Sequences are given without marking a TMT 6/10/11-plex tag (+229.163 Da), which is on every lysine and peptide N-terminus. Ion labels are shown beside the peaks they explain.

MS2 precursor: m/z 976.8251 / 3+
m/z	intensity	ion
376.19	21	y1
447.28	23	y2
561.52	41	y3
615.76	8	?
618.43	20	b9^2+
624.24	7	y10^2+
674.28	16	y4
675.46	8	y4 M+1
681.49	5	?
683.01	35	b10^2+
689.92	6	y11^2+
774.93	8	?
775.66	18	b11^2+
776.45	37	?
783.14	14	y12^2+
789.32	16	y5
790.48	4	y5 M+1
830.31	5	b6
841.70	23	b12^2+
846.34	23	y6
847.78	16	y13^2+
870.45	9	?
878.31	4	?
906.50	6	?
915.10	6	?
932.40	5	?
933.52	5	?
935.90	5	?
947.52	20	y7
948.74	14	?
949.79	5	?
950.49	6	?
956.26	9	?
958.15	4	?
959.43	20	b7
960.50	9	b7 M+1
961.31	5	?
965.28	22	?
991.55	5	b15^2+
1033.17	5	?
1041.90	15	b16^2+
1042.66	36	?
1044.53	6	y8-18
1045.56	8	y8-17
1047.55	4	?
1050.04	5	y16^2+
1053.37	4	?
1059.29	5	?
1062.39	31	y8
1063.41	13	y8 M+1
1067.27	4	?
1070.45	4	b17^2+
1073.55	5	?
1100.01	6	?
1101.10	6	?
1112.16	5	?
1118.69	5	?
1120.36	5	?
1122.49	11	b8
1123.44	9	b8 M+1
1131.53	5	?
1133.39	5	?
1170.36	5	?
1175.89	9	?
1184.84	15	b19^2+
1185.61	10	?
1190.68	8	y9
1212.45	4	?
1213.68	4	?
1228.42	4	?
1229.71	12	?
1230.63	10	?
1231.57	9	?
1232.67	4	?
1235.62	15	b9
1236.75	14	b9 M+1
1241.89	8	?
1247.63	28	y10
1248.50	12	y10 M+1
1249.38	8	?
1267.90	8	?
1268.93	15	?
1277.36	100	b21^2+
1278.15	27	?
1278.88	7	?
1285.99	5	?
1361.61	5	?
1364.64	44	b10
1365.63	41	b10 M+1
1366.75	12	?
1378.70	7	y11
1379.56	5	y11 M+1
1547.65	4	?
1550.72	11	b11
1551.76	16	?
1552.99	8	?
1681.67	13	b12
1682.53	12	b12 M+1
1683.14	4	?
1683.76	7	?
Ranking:
#1 VTETGLEYLEWMGQDTGDLNAK: firm
PTMs: only the fixed ones; Formula: C123[13C]8H204N28[15N]2O43S; Error: -3.2 ppm; From protein: Isoform 2 of Uncharacterized protein KIAA1958 (KIAA1958, Q8N8K9-2); Protein positions: 574-595; Measured neutral mass: 2927.453 Da; Residues whose order the peaks leave open: V1-L6

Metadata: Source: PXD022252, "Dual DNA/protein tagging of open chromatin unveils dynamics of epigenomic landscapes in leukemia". organism=Homo sapiens. Experimental condition: material: nuclear lysate; extract: streptavidin enrichment of biotin-tagged chromatin proteins. Proteins were digested with trypsin. Mass spectrometer LTQ Orbitrap, fragmentation CID. The fragment scans are low resolution (about ±0.5 m/z).